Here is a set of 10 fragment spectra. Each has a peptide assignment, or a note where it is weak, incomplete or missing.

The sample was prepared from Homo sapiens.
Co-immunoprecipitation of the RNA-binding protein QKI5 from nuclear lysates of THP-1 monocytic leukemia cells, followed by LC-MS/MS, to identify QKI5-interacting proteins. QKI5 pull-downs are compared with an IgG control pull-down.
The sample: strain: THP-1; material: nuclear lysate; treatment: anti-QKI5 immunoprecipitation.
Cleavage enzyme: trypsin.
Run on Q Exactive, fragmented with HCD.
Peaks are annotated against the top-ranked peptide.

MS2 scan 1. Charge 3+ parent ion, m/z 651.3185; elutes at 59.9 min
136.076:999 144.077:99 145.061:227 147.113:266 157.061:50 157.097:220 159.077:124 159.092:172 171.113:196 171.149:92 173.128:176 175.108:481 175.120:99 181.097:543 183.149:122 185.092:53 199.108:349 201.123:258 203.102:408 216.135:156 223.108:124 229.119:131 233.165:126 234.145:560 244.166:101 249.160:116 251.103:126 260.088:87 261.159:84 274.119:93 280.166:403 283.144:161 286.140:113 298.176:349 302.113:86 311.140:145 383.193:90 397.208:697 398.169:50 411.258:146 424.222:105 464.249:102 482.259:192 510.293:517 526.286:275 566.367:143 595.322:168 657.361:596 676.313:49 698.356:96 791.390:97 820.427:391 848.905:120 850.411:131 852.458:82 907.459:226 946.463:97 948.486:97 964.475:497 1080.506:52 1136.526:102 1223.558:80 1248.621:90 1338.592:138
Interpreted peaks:
147.11,y1 +K
948.49,y8
1248.62,y11 +DGK
698.36,y12²⁺ +F
791.39,y13²⁺ +W
848.91,y14²⁺ +D
159.09,Imm-W
Putative peptide: AAIDWFDGKE[Carbamidomethyl]FSGNPIK
Probability correct: 30%

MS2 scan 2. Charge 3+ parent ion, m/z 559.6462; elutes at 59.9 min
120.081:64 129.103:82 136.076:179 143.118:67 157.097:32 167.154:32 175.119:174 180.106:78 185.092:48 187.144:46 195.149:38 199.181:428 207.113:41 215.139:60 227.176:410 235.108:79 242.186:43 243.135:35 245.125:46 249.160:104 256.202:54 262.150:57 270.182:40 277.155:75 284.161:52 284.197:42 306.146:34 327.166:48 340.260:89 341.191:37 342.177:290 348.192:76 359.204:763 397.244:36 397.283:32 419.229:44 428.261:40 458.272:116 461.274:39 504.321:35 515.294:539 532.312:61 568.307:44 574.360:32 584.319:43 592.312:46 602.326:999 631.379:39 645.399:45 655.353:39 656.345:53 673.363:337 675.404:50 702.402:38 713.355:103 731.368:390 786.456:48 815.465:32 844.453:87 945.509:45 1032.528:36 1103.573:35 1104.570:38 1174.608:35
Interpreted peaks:
175.12,y1 +R
262.15,y2 +S
359.20,y3 +P
180.11,y3²⁺
458.27,y4 +V
515.29,y5 +G
602.33,y6 +S
731.37,y7 +Q[Deamidated]
844.45,y8 +L
945.51,y9 +T
1032.53,y10 +S
1103.57,y11 +A
1174.61,y12 +A
227.18,b2 +LL
340.26,b3 +I
574.36,b5 +YA
645.40,b6 +A
245.13,y2-NH3
341.19,y3-H2O
342.18,y3-NH3
584.32,y6-H2O
713.36,y7-H2O
815.47,b8-H2O
199.18,a2
129.10,int. GV-CO
157.10,int. GV
185.09,int. PS
187.14,int. TL-CO
207.11,int. YA-CO
215.14,int. TL
235.11,int. YA
243.14,int. LQ[Deamidated]
249.16,int. IY-CO
277.16,int. IY
284.16,int. VPS
306.15,int. YAA
348.19,int. IYA
419.23,int. IYAA
461.27,int. LIYA
136.08,Imm-Y
1104.57,y11 13C
Putative peptide: LLIYAASTLQ[Deamidated]SGVPSR
Probability correct: 99%
Cleavages seen: 14 of 15

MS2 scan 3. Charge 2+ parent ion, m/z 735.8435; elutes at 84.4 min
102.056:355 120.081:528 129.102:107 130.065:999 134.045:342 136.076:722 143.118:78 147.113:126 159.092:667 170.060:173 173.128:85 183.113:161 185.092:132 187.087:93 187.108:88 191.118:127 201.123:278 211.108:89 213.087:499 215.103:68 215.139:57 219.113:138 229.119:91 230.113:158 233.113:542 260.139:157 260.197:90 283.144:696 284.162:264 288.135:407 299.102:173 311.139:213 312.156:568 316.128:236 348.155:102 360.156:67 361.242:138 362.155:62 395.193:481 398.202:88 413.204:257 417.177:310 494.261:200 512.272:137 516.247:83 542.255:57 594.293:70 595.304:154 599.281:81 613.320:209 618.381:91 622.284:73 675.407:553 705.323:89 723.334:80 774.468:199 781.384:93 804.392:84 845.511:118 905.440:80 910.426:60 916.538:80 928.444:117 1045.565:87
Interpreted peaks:
134.05,y1 +D
233.11,y2 +V
362.16,y3 +E
311.14,b2 +YF
622.28,b5 +PDV
723.33,b6 +T
215.10,y2-H2O
705.32,b6-H2O
804.39,b7-H2O
905.44,b8-H2O
283.14,a2
594.29,a5
312.16,int. PDV
360.16,int. FPD
413.20,int. PDVT
417.18,int. TWE
512.27,int. PDVTV
516.25,int. VTWE
613.32,int. PDVTVT
102.06,Imm-E
120.08,Imm-F
136.08,Imm-Y
159.09,Imm-W
Putative peptide: YFPDVTVTWEVD
Probability correct: 90%
Cleavages seen: 6 of 11

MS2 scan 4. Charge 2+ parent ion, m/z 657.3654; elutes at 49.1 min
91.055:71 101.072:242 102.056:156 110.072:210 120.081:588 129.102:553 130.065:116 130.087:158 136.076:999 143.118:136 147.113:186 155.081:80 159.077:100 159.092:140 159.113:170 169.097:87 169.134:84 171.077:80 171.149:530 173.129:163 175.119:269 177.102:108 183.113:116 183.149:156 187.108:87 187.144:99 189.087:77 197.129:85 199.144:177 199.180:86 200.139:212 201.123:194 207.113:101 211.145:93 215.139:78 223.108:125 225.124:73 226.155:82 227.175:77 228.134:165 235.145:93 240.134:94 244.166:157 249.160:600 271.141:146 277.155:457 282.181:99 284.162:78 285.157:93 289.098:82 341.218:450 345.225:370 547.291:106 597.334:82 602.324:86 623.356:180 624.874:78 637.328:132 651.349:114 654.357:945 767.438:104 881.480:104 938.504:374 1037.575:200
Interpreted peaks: nothing assigned
Putative peptide: no peptide assigned

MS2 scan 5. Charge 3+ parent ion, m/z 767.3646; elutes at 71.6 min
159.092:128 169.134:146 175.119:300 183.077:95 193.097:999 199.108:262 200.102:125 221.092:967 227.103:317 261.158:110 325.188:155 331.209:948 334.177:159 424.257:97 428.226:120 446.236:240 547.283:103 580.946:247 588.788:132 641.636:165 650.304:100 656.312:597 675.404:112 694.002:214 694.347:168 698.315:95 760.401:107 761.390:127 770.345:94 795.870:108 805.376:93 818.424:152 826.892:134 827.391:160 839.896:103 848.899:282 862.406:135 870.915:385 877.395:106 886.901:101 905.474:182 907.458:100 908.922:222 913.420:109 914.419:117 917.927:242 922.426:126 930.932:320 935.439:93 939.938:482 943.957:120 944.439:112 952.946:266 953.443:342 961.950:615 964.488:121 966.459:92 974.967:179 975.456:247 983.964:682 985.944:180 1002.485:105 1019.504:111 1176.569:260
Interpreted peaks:
261.16,y3 +GGK
760.40,y7
907.46,y8 +F
964.49,y9 +G
1176.57,y11 +PD
588.79,y11²⁺
952.95,y18²⁺
1002.49,y19²⁺ +V
200.10,b2 +AQ
944.44,y18-NH3²⁺
183.08,b2-NH3
159.09,Imm-W
953.44,y18²⁺ 13C
Putative peptide: AQPVQVAEGS[Formyl]EPDGFWEALGGK
Probability correct: 35%

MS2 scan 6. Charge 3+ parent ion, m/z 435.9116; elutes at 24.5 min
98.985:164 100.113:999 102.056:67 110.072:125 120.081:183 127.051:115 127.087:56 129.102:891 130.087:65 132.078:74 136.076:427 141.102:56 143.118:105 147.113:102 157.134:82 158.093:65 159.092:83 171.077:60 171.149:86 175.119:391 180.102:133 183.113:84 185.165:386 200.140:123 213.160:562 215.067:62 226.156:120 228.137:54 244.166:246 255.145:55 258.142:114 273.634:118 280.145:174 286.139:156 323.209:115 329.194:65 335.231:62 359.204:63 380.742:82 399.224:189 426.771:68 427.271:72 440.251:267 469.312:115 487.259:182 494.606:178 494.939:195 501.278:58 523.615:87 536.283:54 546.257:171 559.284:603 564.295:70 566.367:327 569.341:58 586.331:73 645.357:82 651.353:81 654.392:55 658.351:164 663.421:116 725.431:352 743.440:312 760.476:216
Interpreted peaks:
147.11,y1 +K
244.17,y2 +P
469.31,y4 +PK
566.37,y5 +P
663.42,y6 +P
760.48,y7 +P
380.74,y7²⁺
286.14,b2 +[Carbamidomethyl]-VE
399.22,b3 +I
546.26,b4 +M[Oxidation]
130.09,y1-NH3
226.16,y2-H2O
743.44,y7-NH3
129.10,a1
258.14,a2
323.21,int. PPK
102.06,Imm-E
Putative peptide: [Carbamidomethyl]-VEIM[Oxidation]PPPPKPK
Probability correct: 55%
Also possible: VE[Carbamidomethyl]IM[Oxidation]PPPPKPK (confidence 20%)

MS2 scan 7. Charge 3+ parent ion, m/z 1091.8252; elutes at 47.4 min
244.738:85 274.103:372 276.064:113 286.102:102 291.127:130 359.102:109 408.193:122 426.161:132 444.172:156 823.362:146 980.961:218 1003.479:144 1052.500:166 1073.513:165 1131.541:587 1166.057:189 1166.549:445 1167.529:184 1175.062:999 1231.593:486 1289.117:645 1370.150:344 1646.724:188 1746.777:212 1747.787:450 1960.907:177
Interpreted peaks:
408.19,y3 +TC[Carbamidomethyl]K
1052.50,y8
1166.55,y9 +N
823.36,y13²⁺
1746.78,y14 +T
1960.91,y16 +TL
980.96,y16²⁺
1131.54,y19²⁺ +STL
1175.06,y20²⁺ +S
1231.59,y21²⁺ +L
1370.15,y23²⁺ +YN
274.10,b3 +SAD
1166.06,y20-H2O²⁺
276.06,int. DC[Carbamidomethyl]
Putative peptide: SADC[Carbamidomethyl]TYNLSSTLTLTSTQYNSHKEYTC[Carbamidomethyl]K
Probability correct: 90%
Cleavages seen: 11 of 27

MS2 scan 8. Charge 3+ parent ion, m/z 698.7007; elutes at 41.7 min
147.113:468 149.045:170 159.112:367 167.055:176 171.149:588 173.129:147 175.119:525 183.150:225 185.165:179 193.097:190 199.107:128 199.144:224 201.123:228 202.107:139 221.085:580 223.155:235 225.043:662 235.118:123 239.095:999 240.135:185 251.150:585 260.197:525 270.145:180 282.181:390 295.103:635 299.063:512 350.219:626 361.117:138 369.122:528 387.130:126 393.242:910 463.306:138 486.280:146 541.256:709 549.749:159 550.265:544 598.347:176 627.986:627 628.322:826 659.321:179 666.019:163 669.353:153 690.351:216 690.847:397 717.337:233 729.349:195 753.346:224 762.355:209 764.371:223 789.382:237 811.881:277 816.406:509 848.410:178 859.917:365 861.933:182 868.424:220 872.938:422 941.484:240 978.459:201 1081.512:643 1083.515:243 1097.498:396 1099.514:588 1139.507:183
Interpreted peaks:
147.11,y1 +K
260.20,y2 +L
1083.52,y10
659.32,y12²⁺ +PH
816.41,y15²⁺ +SNL
872.94,y16²⁺ +L
941.48,y17²⁺ +H
627.99,y17³⁺
350.22,b3 +VIH
463.31,b4 +L
789.38,b14²⁺
868.42,b16²⁺ +SA
764.37,y14-NH3²⁺
859.92,b16-NH3²⁺
185.17,a2
628.32,y17³⁺ 13C
Putative peptide: VIHLSNLPHSGYSD[Carbamidomethyl]SAVLK
Probability correct: 50%
Also possible: VIHLSNLPH[Carbamidomethyl]SGYSDSAVLK (confidence 20%)

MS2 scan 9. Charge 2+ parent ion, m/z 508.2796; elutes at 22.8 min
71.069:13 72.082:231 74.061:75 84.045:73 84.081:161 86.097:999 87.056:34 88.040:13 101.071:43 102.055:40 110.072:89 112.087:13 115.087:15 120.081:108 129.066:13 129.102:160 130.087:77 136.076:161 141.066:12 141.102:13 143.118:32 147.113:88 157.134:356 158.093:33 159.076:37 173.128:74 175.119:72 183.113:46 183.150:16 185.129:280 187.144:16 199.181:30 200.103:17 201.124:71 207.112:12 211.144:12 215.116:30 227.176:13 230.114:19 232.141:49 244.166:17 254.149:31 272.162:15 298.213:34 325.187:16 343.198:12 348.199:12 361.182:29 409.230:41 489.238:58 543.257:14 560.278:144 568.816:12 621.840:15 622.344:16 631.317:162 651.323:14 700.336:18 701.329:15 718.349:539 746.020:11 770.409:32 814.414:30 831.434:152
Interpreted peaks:
175.12,y1 +R
489.24,y3 +E[Carbamidomethyl]Q
560.28,y4 +A
718.35,y6 +GT
831.43,y7 +L
185.13,b2 +LA
298.21,b3 +L
158.09,y1-NH3
543.26,y4-NH3
700.34,y6-H2O
701.33,y6-NH3
814.41,y7-NH3
157.13,a2
141.07,int. GT-H2O
159.08,int. GT
230.11,int. GTA
254.15,int. LGT-H2O
272.16,int. LGT
343.20,int. ALGT
74.06,Imm-T
84.05,Imm-Q-NH3
86.10,Imm-L/I
101.07,Imm-Q
112.09,Imm-R-NH3
Putative peptide: LALGTAE[Carbamidomethyl]QR
Probability correct: 65%

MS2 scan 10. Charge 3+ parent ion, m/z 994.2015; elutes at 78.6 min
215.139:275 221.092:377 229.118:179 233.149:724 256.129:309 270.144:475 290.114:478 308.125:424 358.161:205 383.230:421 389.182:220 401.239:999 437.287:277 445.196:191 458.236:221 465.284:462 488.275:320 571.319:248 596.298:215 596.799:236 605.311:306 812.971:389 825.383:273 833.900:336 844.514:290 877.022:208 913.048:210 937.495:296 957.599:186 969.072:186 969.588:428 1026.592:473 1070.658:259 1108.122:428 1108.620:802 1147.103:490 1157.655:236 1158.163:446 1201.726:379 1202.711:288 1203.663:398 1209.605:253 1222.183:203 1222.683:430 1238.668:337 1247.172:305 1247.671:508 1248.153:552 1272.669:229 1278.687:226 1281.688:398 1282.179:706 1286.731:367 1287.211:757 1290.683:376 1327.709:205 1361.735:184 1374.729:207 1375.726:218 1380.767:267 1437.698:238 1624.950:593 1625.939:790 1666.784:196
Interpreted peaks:
458.24,y4
571.32,y5 +L
1624.95,y15
812.97,y15²⁺
877.02,y16²⁺ +K
969.07,y18²⁺ +LA
1026.59,y19²⁺ +D
1108.12,y20²⁺ +Y
1157.66,y21²⁺ +V
1222.18,y22²⁺ +E
221.09,b2 +GY
308.13,b3 +S
1327.71,y24-NH3²⁺
290.11,b3-H2O
389.18,b4-H2O
358.16,int. VEE
401.24,int. ILSS
445.20,int. SVEE
1108.62,y20²⁺ 13C
1158.16,y21²⁺ 13C
1222.68,y22²⁺ 13C
1625.94,y15 13C
Putative peptide: GYSVEEVYDLAKPFGGLKDILILSSHK selected as M+2
Probability correct: 90%
Cleavages seen: 11 of 26 | Species: Homo sapiens